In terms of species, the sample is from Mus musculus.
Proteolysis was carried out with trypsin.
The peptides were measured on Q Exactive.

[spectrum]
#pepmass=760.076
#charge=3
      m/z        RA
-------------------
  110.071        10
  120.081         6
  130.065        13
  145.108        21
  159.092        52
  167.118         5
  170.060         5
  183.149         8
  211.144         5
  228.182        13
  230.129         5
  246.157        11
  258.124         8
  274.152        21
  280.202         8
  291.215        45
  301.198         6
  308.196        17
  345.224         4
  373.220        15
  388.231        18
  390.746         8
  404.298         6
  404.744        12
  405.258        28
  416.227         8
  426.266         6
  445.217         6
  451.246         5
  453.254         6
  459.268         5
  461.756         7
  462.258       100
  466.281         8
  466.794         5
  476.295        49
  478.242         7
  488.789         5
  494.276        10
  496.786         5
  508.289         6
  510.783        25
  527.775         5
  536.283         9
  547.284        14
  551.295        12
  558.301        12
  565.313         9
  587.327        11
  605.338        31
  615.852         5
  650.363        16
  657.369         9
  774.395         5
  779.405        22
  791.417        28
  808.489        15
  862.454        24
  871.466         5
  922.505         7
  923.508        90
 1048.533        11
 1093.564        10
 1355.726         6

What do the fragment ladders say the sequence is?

The precursor m/z of 760.076 at charge 3+ translates to a neutral mass of 2277.206 Da.

y series, C-terminal end first, starting from the mass of water plus a proton (19.018):
y1 291.215: +272.197 = K(+144.10)
y2 405.258: +114.043 = N
y3 476.295: +71.037 = A
y4 605.338: +129.043 = E
y5 791.417: +186.079 = W
y6 862.454: +71.037 = A
y7 1048.533: +186.079 = W
y? 1355.726: +307.193 = an unread stretch
Remaining mass between the last y ion and MH+: 922.49 = an unread stretch

Beginning at a proton (1.007), read the b ions from the N-terminus:
b1 274.152: +273.145 = E with the terminal +144.10
b2 373.220: +99.068 = V
b3 536.283: +163.063 = Y
b5 923.508: +387.225 = a mass that would fit D + K(+144.10)

These steps get as far as (+144.10)-EVY{387.225}{307.193}WAWEANK(+144.10), leaving the gaps open.

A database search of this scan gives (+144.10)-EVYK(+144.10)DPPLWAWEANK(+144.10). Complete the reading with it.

Gap 387.225 -> K(+144.10)D (387.224)
Gap 307.193 -> PPL (307.190)
Peptide mass: 2277.216 Da (calculated).

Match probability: 99%
Fragment matches: b5(2+) 462.258; b5 923.508; imm(W) 159.092; y3 476.295; y1 291.215; y4 605.338; y5 791.417; y2 405.258; b6(2+) 510.783; y6 862.454; tag ion 145.108; b1 274.152; y2-NH3 388.231; internal PPL 308.196; internal VYK(+144.10)D 650.363; b2 373.220; b4(2+) 404.744; internal YK(+144.10)D 551.295; y7 1048.533; a1 246.157; y4-H2O 587.327; internal PPLW 494.276; internal PPLWA 565.313; b3 536.283; internal WA 258.124; internal PL-CO 183.149; y10 1355.726; a3 508.289; b5-H2O(2+) 453.254; b8(2+) 615.852; internal WA-CO 230.129; y5-NH3 774.395; internal PL 211.144; y3-NH3 459.268; a2 345.224